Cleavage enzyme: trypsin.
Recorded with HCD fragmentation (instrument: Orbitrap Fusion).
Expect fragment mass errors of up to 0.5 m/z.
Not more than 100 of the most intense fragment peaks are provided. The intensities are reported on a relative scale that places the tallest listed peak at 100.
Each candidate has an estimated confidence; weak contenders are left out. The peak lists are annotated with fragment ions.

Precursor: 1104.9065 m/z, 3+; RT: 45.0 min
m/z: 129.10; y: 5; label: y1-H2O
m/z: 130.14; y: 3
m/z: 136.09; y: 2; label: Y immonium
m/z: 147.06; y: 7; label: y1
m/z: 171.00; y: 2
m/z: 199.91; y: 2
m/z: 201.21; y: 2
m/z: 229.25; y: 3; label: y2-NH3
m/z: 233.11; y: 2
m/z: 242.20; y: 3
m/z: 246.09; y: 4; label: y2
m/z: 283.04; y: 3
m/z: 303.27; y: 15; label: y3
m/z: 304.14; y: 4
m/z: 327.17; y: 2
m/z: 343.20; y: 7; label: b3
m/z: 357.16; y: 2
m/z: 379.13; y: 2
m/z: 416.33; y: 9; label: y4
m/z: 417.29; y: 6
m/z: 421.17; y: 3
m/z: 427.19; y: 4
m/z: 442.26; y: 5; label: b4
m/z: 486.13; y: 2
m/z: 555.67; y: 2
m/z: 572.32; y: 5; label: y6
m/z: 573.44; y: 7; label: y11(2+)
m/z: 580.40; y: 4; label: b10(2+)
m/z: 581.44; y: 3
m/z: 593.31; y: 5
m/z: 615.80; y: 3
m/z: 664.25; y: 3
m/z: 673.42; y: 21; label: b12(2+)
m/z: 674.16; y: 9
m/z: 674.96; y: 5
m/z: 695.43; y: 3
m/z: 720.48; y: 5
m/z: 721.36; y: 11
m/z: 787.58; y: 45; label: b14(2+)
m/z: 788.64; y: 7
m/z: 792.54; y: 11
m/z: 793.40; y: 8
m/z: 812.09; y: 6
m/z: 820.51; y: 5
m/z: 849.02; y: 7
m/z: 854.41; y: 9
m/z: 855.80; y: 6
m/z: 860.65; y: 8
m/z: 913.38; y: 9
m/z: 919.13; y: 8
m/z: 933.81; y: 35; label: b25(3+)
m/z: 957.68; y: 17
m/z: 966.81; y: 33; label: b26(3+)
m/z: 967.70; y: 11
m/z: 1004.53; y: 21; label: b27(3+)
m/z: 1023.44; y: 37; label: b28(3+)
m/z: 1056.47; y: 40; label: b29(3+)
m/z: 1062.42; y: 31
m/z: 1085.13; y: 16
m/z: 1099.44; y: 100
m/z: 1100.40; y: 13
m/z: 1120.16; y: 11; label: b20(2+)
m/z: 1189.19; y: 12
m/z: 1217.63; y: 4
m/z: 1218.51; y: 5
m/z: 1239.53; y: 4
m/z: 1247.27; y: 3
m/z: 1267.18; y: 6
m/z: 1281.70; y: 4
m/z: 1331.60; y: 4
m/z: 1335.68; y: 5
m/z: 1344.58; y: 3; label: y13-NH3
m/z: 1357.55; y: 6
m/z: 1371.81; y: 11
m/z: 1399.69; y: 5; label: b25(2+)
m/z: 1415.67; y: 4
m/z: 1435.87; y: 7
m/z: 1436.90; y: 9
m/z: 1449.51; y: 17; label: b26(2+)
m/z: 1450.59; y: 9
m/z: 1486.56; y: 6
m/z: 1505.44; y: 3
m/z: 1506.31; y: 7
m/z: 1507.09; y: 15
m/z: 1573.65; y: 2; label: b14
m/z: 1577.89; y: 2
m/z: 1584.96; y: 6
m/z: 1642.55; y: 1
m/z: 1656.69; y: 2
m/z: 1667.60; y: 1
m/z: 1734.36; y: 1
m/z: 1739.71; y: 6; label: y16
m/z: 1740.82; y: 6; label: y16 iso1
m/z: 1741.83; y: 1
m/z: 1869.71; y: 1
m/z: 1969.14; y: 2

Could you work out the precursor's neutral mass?
3311.698 Da. Working: subtract the proton mass 1.00728 from the m/z, then multiply by 3.

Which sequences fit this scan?
EGRVPLHTLRADIDYNTSEAHTTYGVIGVK
ID confidence: high, 98%

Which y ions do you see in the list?
y1, y2, y3, y4, y6, y11 and y16.

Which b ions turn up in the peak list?
b3, b4, b10, b12, b14, b20, b25, b26, b27, b28 and b29.

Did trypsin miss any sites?
The enzyme failed to cut after R3 and R10, giving a count of 2.